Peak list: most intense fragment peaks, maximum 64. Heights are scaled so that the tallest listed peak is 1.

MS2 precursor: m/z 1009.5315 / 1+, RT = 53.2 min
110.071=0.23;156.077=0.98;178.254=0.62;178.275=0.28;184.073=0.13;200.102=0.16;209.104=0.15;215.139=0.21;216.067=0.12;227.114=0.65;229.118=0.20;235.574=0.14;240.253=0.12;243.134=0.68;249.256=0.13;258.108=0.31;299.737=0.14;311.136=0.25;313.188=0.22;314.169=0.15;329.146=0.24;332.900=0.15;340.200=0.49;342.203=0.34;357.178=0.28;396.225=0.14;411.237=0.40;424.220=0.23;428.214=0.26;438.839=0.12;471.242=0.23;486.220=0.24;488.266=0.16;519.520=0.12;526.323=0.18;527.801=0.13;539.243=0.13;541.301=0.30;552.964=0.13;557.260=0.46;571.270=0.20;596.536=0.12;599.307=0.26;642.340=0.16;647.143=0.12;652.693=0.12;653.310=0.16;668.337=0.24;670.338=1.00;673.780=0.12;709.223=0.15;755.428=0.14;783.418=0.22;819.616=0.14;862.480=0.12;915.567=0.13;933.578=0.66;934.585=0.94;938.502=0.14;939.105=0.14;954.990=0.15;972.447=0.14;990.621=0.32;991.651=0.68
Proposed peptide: IEVEQALAH, 99%
Calculated mass: 1008.5240 Da; Precursor error: +0.2 ppm; Backbone bonds with an ion: 7 of 8; Protein: Mitogen-activated protein kinase 1 (MAPK1, P28482); Residues: 302-310; Order not fixed by the main ion series: I1-E2
Marked peaks:
110.071=0.23 imm H;156.077=0.98 y1;178.254=0.62 ?;178.275=0.28 ?;184.073=0.13 ?;200.102=0.16 ?;209.104=0.15 y2-H2O;215.139=0.21 a2;216.067=0.12 ?;227.114=0.65 y2;229.118=0.20 ?;235.574=0.14 ?;240.253=0.12 ?;243.134=0.68 b2;249.256=0.13 ?;258.108=0.31 ?;299.737=0.14 ?;311.136=0.25 int. EQA-H2O;313.188=0.22 int. QAL;314.169=0.15 ?;329.146=0.24 int. EQA;332.900=0.15 ?;340.200=0.49 y3;342.203=0.34 b3;357.178=0.28 int. VEQ;396.225=0.14 ?;411.237=0.40 y4;424.220=0.23 ?;428.214=0.26 int. VEQA;438.839=0.12 ?;471.242=0.23 b4;486.220=0.24 int. EVEQ;488.266=0.16 ?;519.520=0.12 ?;526.323=0.18 ?;527.801=0.13 ?;539.243=0.13 ?;541.301=0.30 ?;552.964=0.13 ?;557.260=0.46 ?;571.270=0.20 ?;596.536=0.12 ?;599.307=0.26 b5;642.340=0.16 ?;647.143=0.12 ?;652.693=0.12 ?;653.310=0.16 b6-NH3;668.337=0.24 y6;670.338=1.00 b6;673.780=0.12 ?;709.223=0.15 ?;755.428=0.14 a7;783.418=0.22 b7;819.616=0.14 ?;862.480=0.12 ?;915.567=0.13 ?;933.578=0.66 ?;934.585=0.94 ?;938.502=0.14 ?;939.105=0.14 ?;954.990=0.15 ?;972.447=0.14 ?;990.621=0.32 ?;991.651=0.68 ?

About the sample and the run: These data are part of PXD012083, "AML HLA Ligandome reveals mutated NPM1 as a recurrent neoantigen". The sample analysed here came from Homo sapiens. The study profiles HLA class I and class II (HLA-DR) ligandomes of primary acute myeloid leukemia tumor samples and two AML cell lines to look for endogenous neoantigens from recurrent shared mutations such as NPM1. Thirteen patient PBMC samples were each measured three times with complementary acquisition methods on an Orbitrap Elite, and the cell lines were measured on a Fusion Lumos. The sample: clinical group: acute myeloid leukemia; extract: HLA-bound peptides (immunoprecipitation). Take into account that no protease digestion was applied to these peptides. MS2 fragmentation method: HCD.